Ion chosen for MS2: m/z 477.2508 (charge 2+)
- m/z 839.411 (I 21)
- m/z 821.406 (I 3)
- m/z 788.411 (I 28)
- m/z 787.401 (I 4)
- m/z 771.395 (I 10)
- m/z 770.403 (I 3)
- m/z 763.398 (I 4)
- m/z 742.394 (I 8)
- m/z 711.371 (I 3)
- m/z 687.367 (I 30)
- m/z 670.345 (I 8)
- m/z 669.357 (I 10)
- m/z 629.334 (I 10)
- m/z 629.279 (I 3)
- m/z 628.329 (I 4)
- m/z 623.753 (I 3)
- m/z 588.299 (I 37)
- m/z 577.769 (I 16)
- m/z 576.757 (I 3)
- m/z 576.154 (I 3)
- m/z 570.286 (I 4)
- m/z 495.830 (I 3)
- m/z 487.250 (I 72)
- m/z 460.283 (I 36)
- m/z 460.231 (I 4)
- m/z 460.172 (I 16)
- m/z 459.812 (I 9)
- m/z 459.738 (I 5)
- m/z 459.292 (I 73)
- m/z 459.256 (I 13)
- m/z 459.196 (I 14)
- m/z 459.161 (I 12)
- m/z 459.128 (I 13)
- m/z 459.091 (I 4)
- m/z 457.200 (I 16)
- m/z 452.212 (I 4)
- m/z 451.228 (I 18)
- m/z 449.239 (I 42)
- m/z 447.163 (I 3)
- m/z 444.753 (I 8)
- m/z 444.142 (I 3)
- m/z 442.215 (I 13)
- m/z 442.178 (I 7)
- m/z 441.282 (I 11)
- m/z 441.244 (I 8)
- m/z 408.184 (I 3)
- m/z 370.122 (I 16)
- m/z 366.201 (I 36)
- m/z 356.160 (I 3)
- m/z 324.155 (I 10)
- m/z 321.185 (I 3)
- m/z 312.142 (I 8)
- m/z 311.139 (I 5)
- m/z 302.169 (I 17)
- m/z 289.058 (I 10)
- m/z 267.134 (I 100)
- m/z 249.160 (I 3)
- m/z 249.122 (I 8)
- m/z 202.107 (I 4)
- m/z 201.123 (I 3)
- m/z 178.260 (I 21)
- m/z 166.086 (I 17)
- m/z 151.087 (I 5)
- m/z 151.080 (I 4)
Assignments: 166.086 y1, 267.134 y2, 366.201 y3, 487.250 b5, 588.299 b6, 687.367 b7, 788.411 b8, 249.122 y2-H2O, 449.239 y4-H2O, 763.398 y7-H2O, 356.160 b4-H2O, 570.286 b6-H2O, 669.357 b7-H2O, 670.345 b7-NH3, 770.403 b8-H2O, 771.395 b8-NH3, 459.256 a5, 201.123 int(SI), 302.169 int(SIT)
Peptide matches: {"TANSITVTF": 0.99}
Chemical formula: C42H68N10O15; Precursor error: +0.5 ppm; Matched intensity: 50%; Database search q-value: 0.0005; From protein: Chromobox protein homolog 7 (CBX7, O95931); Taxon: Homo sapiens; Precursor neutral mass: 952.487 Da; Residues whose order the peaks leave open: T1-I5

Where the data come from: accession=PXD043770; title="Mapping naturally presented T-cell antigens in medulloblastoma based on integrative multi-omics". Organism: Homo sapiens. Experimental condition: material: brain tumor tissue; clinical group: medulloblastoma; extract: HLA class I immunoprecipitation (W6/32). No protease step here; the peptides were measured undigested. Setup: Orbitrap Fusion Lumos, CID.